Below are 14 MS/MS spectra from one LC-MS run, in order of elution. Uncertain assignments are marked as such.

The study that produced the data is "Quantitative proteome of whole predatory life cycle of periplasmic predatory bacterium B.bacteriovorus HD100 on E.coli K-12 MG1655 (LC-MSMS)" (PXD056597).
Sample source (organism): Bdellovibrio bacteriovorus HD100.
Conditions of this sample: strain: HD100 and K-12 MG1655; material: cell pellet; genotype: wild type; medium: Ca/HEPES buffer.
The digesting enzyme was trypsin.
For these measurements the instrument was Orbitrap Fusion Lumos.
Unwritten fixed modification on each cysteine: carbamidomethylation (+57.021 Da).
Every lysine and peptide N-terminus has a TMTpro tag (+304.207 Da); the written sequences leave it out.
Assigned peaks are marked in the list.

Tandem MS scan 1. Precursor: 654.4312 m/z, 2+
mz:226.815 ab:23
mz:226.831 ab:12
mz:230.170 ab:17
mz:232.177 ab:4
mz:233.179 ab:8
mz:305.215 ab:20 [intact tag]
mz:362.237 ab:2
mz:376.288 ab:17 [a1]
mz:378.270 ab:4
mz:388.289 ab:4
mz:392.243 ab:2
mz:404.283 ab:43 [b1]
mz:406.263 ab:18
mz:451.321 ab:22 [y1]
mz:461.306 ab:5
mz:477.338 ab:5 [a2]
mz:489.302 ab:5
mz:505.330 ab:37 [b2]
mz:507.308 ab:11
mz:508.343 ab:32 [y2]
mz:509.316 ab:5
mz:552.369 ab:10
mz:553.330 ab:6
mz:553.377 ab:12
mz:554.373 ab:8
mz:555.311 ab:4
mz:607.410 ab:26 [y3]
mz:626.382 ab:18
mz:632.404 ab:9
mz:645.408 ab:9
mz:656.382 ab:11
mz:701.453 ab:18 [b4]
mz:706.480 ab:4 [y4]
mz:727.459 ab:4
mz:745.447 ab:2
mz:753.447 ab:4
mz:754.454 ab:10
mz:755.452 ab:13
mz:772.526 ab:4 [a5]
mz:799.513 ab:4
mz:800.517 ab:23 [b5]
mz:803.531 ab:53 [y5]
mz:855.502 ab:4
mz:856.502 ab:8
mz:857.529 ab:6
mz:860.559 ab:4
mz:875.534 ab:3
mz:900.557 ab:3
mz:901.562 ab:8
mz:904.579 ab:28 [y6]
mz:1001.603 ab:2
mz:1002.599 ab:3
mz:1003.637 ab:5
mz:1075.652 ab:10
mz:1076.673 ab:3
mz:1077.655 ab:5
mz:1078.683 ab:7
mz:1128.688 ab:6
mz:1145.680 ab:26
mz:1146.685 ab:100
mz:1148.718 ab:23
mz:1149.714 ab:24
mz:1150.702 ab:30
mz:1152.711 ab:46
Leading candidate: VTPVVGK, probability 0.99
Chemical formula: C48[13C]14H108N10[15N]4O15
Intensity explained: 37%
Species: Bdellovibrio bacteriovorus
Neutral mass: 1306.848 Da

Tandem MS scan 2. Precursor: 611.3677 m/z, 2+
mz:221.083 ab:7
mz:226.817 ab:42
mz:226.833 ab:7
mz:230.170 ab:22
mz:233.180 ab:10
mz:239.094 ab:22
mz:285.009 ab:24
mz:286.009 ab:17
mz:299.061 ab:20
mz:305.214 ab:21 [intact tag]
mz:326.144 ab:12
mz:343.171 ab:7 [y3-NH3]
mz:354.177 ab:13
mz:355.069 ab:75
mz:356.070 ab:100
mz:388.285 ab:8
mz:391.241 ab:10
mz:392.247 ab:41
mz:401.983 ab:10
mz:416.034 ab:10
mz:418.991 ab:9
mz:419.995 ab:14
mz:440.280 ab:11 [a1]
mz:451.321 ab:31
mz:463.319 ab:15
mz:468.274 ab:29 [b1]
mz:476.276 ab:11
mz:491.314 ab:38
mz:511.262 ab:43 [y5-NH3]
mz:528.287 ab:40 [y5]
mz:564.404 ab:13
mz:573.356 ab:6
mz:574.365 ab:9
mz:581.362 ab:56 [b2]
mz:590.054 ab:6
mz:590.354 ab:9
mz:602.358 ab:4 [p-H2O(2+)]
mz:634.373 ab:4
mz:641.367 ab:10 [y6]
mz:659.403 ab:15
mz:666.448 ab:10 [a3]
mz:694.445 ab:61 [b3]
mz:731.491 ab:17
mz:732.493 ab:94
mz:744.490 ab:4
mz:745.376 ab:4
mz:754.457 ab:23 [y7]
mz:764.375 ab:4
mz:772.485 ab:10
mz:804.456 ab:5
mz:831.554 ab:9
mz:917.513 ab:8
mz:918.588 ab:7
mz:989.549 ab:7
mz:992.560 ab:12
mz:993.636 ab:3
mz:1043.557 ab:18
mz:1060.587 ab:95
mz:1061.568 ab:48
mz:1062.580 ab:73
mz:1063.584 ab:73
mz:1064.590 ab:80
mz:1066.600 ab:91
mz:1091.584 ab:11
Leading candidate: YLIPAGQR, probability 0.90
Chemical formula: C50[13C]7H93N13[15N]2O14
Intensity explained: 20%
Species: Bdellovibrio bacteriovorus
Neutral mass: 1220.721 Da

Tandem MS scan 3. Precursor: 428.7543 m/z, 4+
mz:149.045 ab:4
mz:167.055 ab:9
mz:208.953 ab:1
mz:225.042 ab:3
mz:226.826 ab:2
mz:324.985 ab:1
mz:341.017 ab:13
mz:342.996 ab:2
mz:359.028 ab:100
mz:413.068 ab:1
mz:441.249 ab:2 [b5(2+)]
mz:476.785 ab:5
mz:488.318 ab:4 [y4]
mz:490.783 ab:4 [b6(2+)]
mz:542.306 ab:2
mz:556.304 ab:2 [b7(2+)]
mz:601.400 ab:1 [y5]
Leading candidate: HRPEGVMLSILR, probability 0.90
Chemical formula: C69[13C]7H131N21[15N]2O19S
Intensity explained: 8%
Species: Bdellovibrio bacteriovorus
Neutral mass: 1710.988 Da

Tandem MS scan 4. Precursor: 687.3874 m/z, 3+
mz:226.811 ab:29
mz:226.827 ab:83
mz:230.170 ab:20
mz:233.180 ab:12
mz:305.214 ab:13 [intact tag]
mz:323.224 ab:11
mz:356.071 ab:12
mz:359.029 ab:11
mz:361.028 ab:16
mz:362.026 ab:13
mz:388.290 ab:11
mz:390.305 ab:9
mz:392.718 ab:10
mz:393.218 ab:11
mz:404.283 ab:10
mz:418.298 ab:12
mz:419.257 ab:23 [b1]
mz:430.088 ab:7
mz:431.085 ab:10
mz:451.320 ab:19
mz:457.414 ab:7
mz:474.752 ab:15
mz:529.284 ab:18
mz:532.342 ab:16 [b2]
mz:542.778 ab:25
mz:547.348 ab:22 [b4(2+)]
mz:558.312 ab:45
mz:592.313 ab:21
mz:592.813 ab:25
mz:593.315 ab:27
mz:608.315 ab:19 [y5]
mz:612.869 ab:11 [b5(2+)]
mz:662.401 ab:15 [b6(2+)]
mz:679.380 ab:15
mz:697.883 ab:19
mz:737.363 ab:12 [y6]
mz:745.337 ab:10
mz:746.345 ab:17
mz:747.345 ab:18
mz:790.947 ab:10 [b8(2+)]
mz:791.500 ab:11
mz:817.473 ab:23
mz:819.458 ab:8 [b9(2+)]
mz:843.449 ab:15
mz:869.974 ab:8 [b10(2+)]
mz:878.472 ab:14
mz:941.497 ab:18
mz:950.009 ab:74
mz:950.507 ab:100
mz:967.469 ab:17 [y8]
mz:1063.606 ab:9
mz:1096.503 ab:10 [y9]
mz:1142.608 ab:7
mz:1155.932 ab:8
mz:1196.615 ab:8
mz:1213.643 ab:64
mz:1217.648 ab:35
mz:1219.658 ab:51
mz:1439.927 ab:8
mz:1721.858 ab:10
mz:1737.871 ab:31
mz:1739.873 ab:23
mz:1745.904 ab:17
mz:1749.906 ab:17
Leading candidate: NLKEMVEQGTFR, probability 0.90
Chemical formula: C78[13C]14H152N20[15N]4O26S
Intensity explained: 14%
Species: Bdellovibrio bacteriovorus
Neutral mass: 2059.140 Da
Looks chimeric with: NILGDVFHR (2+), giving y4 558.312, b5 817.473, y7 843.449, b7 1063.606

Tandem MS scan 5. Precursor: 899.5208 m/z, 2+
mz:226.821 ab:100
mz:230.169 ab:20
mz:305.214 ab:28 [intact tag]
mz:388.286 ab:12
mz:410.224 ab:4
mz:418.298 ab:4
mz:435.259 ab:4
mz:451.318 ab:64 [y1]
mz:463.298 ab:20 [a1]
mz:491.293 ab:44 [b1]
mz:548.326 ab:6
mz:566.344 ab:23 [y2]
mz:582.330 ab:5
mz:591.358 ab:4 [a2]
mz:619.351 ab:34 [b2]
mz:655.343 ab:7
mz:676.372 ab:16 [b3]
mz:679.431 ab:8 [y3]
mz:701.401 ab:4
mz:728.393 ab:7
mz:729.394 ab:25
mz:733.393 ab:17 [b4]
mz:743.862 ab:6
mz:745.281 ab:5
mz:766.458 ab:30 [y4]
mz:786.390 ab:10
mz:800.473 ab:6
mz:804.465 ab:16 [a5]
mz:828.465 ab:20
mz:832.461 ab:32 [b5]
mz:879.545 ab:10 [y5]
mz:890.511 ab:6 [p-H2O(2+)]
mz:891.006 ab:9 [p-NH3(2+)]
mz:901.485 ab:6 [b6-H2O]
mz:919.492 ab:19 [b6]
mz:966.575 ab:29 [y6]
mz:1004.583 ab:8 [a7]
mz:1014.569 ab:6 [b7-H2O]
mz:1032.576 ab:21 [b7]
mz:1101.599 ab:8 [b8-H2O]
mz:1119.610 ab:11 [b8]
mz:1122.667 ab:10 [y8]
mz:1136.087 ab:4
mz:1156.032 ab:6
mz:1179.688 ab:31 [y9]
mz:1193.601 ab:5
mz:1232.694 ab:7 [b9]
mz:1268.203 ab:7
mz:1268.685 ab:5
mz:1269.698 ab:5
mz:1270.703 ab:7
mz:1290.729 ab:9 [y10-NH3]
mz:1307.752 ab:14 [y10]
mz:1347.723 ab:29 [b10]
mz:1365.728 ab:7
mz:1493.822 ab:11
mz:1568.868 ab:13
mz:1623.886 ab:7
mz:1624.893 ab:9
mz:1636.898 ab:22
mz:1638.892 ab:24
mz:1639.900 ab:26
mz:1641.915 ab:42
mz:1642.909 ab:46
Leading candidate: WQGGVSLSLDK, probability 0.99
Chemical formula: C69[13C]14H134N16[15N]4O23
Intensity explained: 54%
Species: Bdellovibrio bacteriovorus
Neutral mass: 1797.027 Da

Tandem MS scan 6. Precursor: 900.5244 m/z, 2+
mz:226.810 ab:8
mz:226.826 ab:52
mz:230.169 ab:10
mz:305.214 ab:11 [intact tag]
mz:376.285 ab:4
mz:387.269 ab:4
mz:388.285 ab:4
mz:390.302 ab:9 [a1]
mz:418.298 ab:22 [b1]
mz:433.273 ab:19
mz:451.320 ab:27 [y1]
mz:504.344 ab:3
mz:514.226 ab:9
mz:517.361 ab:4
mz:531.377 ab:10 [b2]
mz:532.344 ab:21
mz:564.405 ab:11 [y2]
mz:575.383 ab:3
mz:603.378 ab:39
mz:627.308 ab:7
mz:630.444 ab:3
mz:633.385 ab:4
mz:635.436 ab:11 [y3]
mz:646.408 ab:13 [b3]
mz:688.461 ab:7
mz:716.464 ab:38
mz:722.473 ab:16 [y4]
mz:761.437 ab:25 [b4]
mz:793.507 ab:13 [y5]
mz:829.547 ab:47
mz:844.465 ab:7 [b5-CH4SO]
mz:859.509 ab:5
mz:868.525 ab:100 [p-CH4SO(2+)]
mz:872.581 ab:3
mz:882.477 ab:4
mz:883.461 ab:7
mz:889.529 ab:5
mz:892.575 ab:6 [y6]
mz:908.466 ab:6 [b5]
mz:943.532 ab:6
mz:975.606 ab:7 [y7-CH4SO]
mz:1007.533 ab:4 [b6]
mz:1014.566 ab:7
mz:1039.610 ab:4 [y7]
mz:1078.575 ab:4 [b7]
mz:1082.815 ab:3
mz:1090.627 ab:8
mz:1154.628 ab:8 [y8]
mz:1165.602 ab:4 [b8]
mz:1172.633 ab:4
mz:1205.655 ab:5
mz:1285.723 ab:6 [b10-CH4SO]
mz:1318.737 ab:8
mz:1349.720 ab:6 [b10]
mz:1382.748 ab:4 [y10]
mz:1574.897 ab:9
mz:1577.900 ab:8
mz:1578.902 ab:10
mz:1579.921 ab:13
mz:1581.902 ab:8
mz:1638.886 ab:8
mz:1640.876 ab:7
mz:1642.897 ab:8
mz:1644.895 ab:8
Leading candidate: LIDDM(ox)VASALK, probability 0.99
Chemical formula: C67[13C]14H140N14[15N]4O24S
Intensity explained: 44%
Species: Bdellovibrio bacteriovorus
Neutral mass: 1799.034 Da

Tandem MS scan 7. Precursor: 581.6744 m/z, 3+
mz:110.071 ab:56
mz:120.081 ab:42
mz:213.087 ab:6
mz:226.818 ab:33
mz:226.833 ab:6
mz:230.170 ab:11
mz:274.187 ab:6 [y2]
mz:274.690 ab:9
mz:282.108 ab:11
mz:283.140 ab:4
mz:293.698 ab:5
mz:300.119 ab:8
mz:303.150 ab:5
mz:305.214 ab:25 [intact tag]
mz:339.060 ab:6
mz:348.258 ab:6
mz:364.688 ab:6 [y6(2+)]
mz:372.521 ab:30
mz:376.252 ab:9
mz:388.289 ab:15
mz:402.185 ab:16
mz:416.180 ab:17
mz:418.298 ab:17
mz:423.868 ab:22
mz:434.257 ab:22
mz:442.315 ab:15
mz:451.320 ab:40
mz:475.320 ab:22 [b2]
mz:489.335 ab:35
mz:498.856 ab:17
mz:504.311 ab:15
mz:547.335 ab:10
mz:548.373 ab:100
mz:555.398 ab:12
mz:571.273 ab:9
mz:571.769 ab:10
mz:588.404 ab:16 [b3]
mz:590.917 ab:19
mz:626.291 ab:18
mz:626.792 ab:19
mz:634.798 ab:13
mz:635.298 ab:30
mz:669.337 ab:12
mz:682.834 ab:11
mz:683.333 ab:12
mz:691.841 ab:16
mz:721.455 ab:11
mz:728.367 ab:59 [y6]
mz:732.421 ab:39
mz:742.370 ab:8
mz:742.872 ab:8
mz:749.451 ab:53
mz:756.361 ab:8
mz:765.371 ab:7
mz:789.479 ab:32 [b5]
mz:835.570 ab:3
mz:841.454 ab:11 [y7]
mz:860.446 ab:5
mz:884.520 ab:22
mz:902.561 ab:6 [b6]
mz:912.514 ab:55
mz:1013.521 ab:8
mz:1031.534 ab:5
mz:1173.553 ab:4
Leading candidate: GLISNILPNNEVR, probability 0.45; GLISNIIPNNEVR, probability 0.45
The sequence fits with Ile and with Leu.
Neutral mass: 1742.001 Da

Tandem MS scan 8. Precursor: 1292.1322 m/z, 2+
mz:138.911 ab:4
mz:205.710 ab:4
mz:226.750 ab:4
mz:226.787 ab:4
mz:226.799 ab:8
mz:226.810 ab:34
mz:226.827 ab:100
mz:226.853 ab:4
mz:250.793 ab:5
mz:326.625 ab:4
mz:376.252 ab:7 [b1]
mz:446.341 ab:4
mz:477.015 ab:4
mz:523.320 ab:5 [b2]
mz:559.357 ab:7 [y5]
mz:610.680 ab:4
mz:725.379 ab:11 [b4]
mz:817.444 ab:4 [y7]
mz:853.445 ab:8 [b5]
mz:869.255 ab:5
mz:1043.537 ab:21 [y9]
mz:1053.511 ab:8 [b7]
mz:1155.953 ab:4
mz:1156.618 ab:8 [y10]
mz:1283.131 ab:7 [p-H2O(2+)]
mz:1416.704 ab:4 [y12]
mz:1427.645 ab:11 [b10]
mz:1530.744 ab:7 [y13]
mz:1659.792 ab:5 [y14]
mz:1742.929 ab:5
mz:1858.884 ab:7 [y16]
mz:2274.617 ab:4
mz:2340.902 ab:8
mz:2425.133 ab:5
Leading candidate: AFSDQAENMELPEEEISLAR, probability 0.99
Chemical formula: C104[13C]7H176N26[15N]2O40S
Intensity explained: 36%
Species: Bdellovibrio bacteriovorus
Neutral mass: 2582.250 Da

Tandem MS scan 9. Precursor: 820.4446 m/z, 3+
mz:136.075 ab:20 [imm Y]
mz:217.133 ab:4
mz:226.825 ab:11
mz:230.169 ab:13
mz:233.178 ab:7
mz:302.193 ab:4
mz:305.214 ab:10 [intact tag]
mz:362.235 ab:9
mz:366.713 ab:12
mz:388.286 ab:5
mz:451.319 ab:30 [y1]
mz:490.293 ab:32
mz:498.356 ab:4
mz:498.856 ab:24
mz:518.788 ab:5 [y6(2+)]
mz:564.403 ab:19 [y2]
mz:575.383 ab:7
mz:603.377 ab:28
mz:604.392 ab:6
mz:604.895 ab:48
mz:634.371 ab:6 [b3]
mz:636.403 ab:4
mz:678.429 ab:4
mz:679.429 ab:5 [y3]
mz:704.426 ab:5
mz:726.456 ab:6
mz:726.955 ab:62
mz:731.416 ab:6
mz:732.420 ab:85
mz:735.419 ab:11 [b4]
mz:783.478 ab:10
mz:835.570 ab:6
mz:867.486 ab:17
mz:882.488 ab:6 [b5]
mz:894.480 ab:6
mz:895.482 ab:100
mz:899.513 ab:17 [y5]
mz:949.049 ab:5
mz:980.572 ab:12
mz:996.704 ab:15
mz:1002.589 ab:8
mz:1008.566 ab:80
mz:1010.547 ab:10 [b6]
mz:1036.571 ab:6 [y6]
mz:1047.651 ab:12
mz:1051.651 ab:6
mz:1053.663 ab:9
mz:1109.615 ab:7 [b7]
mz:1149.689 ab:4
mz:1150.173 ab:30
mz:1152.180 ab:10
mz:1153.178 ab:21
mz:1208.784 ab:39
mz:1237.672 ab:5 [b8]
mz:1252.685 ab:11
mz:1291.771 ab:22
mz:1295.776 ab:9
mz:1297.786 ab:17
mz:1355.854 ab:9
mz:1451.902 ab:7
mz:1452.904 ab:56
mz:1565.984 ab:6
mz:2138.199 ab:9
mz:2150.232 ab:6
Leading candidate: LTDTFQVQWHGYDLK, probability 0.90
Chemical formula: C102[13C]14H173N23[15N]4O31
Intensity explained: 14%
Species: Bdellovibrio bacteriovorus
Neutral mass: 2458.312 Da
Looks chimeric with: GQIEYIPFPDKLK (3+), giving b2 490.293, b3 603.377, b4 732.420, b5 895.482, y3 996.704, b6 1008.566, y5 1208.784, b8 1252.685, y6 1355.854, y7 1452.904, y8 1565.984

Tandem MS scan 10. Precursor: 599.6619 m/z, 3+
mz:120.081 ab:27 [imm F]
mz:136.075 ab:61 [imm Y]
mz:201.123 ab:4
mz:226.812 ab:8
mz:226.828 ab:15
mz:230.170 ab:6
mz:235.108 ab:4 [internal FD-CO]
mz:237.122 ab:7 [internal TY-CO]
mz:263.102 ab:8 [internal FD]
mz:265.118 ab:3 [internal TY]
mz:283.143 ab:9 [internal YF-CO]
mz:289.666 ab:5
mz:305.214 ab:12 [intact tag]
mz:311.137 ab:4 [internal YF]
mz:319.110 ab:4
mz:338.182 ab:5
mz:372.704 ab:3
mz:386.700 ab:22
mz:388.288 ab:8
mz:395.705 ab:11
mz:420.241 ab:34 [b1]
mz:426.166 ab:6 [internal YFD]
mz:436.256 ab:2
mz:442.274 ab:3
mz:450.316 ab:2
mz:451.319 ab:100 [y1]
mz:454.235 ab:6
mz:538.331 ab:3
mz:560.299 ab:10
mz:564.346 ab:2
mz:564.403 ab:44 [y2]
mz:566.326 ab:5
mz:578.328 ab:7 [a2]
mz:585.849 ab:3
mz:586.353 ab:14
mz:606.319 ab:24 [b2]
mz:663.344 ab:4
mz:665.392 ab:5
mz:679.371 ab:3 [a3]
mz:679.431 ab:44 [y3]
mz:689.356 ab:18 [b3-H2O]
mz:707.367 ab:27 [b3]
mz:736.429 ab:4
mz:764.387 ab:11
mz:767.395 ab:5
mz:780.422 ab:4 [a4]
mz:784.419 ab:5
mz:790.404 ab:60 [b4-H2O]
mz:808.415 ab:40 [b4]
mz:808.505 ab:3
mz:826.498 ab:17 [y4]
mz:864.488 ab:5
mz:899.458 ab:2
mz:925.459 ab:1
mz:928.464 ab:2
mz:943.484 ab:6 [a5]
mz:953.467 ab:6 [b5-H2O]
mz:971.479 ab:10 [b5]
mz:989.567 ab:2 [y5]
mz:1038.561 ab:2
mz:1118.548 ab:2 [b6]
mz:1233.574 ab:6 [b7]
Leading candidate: DWTTYFDIK, probability 0.99
Chemical formula: C73[13C]14H127N13[15N]4O23
Intensity explained: 76%
Species: Bdellovibrio bacteriovorus
Neutral mass: 1795.964 Da

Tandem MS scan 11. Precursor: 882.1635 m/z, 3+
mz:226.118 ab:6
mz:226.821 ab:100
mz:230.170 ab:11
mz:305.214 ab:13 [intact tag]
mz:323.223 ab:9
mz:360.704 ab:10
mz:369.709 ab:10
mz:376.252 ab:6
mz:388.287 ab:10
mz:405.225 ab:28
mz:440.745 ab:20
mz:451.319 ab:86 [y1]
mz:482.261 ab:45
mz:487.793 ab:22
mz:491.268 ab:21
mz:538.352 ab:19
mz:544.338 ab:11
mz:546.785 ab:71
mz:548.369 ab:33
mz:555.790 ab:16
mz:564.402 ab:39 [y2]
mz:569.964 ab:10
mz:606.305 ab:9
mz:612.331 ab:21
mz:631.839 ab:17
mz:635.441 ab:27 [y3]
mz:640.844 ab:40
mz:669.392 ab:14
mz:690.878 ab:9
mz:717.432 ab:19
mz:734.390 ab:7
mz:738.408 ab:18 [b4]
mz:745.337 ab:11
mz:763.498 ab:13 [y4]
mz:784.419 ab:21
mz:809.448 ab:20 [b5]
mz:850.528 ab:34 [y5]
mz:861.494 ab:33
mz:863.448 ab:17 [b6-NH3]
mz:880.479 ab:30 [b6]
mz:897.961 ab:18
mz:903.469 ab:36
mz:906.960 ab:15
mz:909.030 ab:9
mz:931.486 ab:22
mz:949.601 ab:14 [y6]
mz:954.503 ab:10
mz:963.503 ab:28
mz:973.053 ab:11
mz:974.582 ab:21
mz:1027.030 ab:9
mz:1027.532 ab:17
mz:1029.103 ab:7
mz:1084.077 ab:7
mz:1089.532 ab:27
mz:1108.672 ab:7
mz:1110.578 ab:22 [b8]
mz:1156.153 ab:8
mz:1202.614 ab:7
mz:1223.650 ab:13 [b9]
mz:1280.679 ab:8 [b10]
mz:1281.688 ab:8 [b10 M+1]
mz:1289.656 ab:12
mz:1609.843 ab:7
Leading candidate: NFTAAATELGVSASAVSQAIK, probability 0.99
Chemical formula: C104[13C]14H196N26[15N]4O37
Intensity explained: 28%
Species: Bdellovibrio bacteriovorus
Neutral mass: 2643.469 Da

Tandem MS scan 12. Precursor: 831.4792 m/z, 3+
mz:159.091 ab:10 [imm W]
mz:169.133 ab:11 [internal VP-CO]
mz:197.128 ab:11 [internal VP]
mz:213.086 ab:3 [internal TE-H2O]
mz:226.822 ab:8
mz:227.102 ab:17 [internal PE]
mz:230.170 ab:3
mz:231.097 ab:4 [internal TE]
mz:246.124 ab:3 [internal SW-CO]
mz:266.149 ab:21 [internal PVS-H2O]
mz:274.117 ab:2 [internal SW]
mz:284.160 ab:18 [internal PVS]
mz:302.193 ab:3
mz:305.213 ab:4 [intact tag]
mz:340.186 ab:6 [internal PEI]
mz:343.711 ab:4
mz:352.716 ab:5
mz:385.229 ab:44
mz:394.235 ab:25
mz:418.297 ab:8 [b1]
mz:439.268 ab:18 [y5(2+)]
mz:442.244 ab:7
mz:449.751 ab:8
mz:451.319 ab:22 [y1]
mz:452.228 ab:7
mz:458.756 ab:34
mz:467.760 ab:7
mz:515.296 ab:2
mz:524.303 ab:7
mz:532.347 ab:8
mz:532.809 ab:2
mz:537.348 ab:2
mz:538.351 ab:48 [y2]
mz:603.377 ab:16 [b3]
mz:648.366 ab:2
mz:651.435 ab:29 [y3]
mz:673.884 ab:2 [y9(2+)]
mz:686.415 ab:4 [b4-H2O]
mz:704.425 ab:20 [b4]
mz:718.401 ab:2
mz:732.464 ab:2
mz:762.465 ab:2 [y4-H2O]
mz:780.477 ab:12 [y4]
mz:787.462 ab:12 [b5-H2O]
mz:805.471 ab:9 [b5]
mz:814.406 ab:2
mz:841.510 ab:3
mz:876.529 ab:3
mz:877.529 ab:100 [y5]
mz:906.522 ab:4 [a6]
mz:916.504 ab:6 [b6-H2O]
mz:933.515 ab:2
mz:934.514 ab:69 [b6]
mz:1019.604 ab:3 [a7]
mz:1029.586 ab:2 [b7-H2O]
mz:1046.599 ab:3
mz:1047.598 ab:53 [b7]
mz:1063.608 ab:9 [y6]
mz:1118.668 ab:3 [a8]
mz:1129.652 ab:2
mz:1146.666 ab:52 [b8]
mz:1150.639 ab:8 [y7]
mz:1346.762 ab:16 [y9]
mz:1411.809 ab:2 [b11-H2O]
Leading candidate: LNATTELVPVSWPEISK, probability 0.99
Chemical formula: C102[13C]14H188N22[15N]4O33
Intensity explained: 77%
Species: Bdellovibrio bacteriovorus
Neutral mass: 2491.416 Da

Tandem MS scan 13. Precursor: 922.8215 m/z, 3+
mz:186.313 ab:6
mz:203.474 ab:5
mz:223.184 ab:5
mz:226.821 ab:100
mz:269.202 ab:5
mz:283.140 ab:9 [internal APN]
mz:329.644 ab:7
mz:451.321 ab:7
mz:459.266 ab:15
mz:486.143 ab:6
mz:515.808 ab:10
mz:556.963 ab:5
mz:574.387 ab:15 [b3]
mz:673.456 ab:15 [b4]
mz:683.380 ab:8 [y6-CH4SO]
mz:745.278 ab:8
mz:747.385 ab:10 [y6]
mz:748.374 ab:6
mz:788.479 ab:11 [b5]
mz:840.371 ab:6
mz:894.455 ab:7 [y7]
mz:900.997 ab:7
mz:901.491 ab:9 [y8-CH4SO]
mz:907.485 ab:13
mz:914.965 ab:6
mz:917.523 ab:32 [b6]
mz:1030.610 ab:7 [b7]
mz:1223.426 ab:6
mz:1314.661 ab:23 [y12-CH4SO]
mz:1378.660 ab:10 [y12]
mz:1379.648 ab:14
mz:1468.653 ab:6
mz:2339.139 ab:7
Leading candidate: GVIVDELVSTAPNAMAFPSM(ox)QIR, probability 0.90
Chemical formula: C115[13C]7H201N29[15N]2O37S2
Intensity explained: 39%
Species: Bdellovibrio bacteriovorus
Neutral mass: 2765.443 Da

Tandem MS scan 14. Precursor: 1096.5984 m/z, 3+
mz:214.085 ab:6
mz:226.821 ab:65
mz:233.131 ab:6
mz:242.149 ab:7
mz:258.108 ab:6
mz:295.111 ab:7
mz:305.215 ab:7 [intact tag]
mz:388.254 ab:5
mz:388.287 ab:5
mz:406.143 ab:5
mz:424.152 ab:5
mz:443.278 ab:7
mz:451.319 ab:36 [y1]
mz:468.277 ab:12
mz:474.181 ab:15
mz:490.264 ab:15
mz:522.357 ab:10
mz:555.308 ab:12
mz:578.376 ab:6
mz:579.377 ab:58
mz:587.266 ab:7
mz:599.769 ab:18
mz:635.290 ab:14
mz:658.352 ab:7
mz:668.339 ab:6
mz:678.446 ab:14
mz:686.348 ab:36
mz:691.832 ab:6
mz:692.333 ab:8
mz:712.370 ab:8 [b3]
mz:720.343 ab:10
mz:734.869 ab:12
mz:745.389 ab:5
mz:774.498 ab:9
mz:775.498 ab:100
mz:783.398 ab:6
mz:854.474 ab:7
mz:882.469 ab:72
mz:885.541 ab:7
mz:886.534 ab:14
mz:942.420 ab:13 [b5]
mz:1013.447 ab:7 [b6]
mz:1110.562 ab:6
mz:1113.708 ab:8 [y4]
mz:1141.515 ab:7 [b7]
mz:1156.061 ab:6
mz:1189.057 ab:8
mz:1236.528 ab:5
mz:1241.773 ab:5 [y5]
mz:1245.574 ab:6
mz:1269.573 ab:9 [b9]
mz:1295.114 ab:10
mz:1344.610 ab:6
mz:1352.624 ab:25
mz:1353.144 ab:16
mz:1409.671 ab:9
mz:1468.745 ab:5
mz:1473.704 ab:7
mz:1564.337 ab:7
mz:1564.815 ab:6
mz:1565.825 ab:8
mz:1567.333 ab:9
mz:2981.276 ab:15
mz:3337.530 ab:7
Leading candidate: MEFDDAQGALGAYLFLQTEKK, probability 0.90
Chemical formula: C131[13C]21H238N28[15N]6O43S
Intensity explained: 12%
Species: Bdellovibrio bacteriovorus
Neutral mass: 3286.773 Da
Looks chimeric with: YSMPVPMMNIINGGEHADNNVDIQEFM(ox)IQPVGAK (4+), giving y2 522.357, b2 555.308, y3 579.377, y4 678.446, b3 686.348, y5 775.498, b4 783.398, b5 882.469, b7 1110.562